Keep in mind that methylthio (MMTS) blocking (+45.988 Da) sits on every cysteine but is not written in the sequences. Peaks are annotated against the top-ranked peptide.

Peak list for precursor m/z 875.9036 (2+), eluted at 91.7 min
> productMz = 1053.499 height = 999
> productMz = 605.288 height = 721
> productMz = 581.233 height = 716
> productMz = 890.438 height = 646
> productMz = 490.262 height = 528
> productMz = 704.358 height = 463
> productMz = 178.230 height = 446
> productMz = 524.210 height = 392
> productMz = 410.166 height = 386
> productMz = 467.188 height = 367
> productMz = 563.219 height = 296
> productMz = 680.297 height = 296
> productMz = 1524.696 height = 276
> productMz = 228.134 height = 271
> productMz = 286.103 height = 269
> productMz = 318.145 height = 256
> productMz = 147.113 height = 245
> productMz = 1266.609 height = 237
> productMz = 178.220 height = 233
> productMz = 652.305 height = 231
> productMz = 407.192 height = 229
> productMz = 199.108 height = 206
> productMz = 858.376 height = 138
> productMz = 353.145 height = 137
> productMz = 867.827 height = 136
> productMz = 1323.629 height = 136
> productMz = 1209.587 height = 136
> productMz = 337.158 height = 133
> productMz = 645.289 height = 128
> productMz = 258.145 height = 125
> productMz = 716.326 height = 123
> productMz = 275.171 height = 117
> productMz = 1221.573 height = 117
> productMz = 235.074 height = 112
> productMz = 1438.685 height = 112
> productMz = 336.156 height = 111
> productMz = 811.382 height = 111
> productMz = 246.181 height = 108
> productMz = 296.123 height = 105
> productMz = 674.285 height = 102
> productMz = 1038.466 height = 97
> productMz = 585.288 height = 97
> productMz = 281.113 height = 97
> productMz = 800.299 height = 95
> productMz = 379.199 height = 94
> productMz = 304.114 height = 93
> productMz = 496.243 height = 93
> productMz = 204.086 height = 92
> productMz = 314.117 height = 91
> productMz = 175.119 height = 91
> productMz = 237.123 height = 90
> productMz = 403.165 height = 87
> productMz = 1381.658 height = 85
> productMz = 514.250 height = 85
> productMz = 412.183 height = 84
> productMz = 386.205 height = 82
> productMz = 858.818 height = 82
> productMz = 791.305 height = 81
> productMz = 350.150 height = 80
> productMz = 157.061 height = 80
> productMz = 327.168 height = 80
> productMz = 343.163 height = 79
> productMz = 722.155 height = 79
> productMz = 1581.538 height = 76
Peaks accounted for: 147.11 = y1 +K, 275.17 = y2 +Q, 490.26 = y4 +SQ, 605.29 = y5 +D, 704.36 = y6 +V, 890.44 = y7 +W, 1053.50 = y8 +Y, 1209.59 = y10 +GV, 1266.61 = y11 +G, 1323.63 = y12 +G, 1524.70 = y15 +SGG, 811.38 = y16^2 +P, 258.15 = y2-NH3, 386.21 = y3-NH3, 296.12 = b3-H2O, 353.15 = b4-H2O, 410.17 = b5-H2O, 467.19 = b6-H2O, 524.21 = b7-H2O, 581.23 = b8-H2O, 680.30 = b9-H2O, 199.11 = a2, 350.15 = internal YW
Candidate: EPSGGGGGVYWVDSQQK (firm)
Mods: none
Molecular formula: C76H111N21O27
Precursor error: -1.8 ppm
Matched intensity: 58%
Bonds covered: 12 of 16
Observed mass: 1749.793 Da

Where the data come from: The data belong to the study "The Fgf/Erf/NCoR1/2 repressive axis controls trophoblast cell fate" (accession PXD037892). Sample origin: Mus musculus. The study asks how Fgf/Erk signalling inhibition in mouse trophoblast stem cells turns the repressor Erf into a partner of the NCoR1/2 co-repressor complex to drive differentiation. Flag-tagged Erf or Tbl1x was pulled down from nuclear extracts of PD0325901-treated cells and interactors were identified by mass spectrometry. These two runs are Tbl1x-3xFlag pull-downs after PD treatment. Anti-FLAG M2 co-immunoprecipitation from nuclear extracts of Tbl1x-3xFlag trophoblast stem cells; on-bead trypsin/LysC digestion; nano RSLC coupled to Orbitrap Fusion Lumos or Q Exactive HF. Recorded for this sample: strain: TSGFP trophoblast stem cell line; material: trophoblast stem cells; genotype: Tbl1x-3xFlag overexpression; treatment: PD0325901; dose: 3 µM; extract: anti-FLAG co-immunoprecipitation of nuclear extract, on-bead digest; method: Orbitrap Fusion Lumos. Digestion was done with trypsin. The experiment used HCD for fragmentation.